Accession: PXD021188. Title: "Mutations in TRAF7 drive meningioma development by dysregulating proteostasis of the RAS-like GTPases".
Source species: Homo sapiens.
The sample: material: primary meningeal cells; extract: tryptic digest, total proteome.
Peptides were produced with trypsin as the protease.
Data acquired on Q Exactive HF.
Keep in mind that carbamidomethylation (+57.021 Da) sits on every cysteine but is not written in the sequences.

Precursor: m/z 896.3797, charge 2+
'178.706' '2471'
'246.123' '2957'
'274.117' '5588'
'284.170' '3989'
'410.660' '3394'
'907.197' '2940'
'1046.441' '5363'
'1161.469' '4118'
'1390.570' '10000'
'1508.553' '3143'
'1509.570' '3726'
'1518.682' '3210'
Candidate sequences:
#1 SWQGTADGGMMDRDHK, probability 90%
Modified residues: none | Precursor mass error: -0.9 ppm | Matched intensity: 63% | Bonds covered: 5 of 15 | Source protein: Scaffold attachment factor B1 (SAFB, Q15424) | Species: Homo sapiens
Annotation: 246.123: a2; 274.117: b2; 284.170: y2; 1046.441: y9; 1161.469: y10; 1390.570: y13